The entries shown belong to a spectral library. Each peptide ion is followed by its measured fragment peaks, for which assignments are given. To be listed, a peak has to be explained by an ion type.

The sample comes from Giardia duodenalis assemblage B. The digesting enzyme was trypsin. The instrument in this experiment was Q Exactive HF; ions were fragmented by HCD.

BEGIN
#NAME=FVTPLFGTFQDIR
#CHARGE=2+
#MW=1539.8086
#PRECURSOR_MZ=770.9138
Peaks
moz = 120.081 | i = 100 | annotation = imm. F
moz = 171.112 | i = 13 | annotation = TP-CO internal
moz = 175.119 | i = 53 | annotation = y(1)
moz = 181.097 | i = 10 | annotation = TP-H2O internal
moz = 183.149 | i = 57 | annotation = PL-CO internal
moz = 199.107 | i = 14 | annotation = TP internal
moz = 201.124 | i = 17 | annotation = VT internal
moz = 211.144 | i = 46 | annotation = PL internal
moz = 219.149 | i = 88 | annotation = a(2)
moz = 221.128 | i = 12 | annotation = TF-CO internal
moz = 247.144 | i = 75 | annotation = b(2)
moz = 249.123 | i = 11 | annotation = TF internal
moz = 288.202 | i = 93 | annotation = y(2)
moz = 348.190 | i = 19 | annotation = b(3)
moz = 358.212 | i = 8 | annotation = PLF internal
moz = 597.320 | i = 29 | annotation = y(10) 2+
moz = 678.356 | i = 11 | annotation = y(5)
moz = 779.403 | i = 15 | annotation = y(6)
moz = 836.426 | i = 70 | annotation = y(7)
moz = 983.492 | i = 96 | annotation = y(8)
moz = 1096.580 | i = 28 | annotation = y(9)
moz = 1193.628 | i = 93 | annotation = y(10)
moz = 1294.679 | i = 20 | annotation = y(11)
END
Estimated confidence: very high

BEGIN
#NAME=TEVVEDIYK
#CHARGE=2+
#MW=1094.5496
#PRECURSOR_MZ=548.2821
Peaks
moz = 84.045 | i = 10 | annotation = imm. E-H2O
moz = 84.081 | i = 13 | annotation = imm. K-NH3
moz = 86.097 | i = 34 | annotation = imm. L/I
moz = 102.055 | i = 9 | annotation = imm. E
moz = 129.102 | i = 20 | annotation = y(1)-H2O
moz = 130.086 | i = 7 | annotation = y(1)-NH3
moz = 136.076 | i = 17 | annotation = imm. Y
moz = 147.113 | i = 15 | annotation = y(1)
moz = 171.149 | i = 9 | annotation = VV-CO internal
moz = 199.144 | i = 9 | annotation = VV internal
moz = 201.123 | i = 8 | annotation = EV-CO internal
moz = 203.102 | i = 98 | annotation = a(2)
moz = 213.087 | i = 4 | annotation = b(2)-H2O
moz = 229.117 | i = 4 | annotation = EV internal
moz = 231.097 | i = 100 | annotation = b(2)
moz = 249.160 | i = 5 | annotation = IY-CO internal
moz = 277.155 | i = 3 | annotation = IY internal
moz = 292.164 | i = 3 | annotation = y(2)-H2O
moz = 310.176 | i = 28 | annotation = y(2)
moz = 312.156 | i = 3 | annotation = b(3)-H2O
moz = 330.166 | i = 13 | annotation = b(3)
moz = 344.144 | i = 11 | annotation = VED internal
moz = 358.161 | i = 7 | annotation = EDI internal
moz = 423.261 | i = 9 | annotation = y(3)
moz = 429.232 | i = 6 | annotation = b(4)
moz = 443.214 | i = 14 | annotation = VVED internal
moz = 457.228 | i = 9 | annotation = EVVE internal
moz = 538.288 | i = 9 | annotation = y(4)
moz = 649.312 | i = 4 | annotation = y(5)-H2O
moz = 667.329 | i = 22 | annotation = y(5)
moz = 766.396 | i = 32 | annotation = y(6)
moz = 865.464 | i = 46 | annotation = y(7)
moz = 994.505 | i = 4 | annotation = y(8)
END
Estimated confidence: very high